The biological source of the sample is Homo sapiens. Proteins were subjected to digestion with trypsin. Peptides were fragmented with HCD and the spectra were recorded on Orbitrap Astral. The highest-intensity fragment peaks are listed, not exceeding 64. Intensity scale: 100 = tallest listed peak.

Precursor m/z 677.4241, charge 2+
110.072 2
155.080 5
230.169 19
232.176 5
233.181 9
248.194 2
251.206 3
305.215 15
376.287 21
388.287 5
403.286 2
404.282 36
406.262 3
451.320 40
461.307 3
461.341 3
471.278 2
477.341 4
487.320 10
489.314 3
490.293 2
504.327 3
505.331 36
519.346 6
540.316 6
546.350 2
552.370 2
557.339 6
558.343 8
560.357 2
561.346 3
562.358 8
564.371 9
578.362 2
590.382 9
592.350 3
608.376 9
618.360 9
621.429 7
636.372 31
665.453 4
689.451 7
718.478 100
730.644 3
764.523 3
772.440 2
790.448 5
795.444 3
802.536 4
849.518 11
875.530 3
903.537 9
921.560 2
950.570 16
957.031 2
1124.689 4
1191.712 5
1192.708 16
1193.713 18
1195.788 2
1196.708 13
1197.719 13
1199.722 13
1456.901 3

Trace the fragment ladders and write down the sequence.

At charge 2+, a precursor m/z of 677.4241 gives a neutral mass of 1352.834 Da.

y series, C-terminal end first, starting from the mass of water plus a proton (19.018):
y1 451.320: +432.302 = K(+304.21)
y3 621.429: +170.109 = a gap that may be A + V, or G + L/I (this step gives no order)
y4 718.478: +97.049 = P
y5 849.518: +131.040 = M
y6 950.570: +101.052 = T
What is left from the last y ion to MH+: 403.27 = V with the terminal +304.21

b series, N-terminal end first, starting from the mass of a proton (1.007):
b1 404.282: +403.275 = V with the terminal +304.21
b2 505.331: +101.049 = T
b3 636.372: +131.041 = M
b5 790.448: +154.076 = a gap that may be G + P (this step gives no order)
b6 903.537: +113.089 = L/I
The last b ion falls 432.29 short of MH+ minus water, which corresponds to K(+304.21)

From b 790.448, y 621.429 and the neutral mass: 57.03 = G

Match: (+304.21)-VTMPGIK(+304.21), calculated mass 1352.835 Da. Caveat: nothing in these steps tells L from I.

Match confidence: 99%
Matched peaks:
int PG	155.080
cleaved tag	305.215
a1	376.287
b1	404.282
y1	451.320
a2	477.341
b2-H2O	487.320
b2	505.331
a3	608.376
b3-H2O	618.360
y3	621.429
b3	636.372
y4	718.478
b5-H2O	772.440
b5	790.448
y5	849.518
a6	875.530
b6	903.537
y6	950.570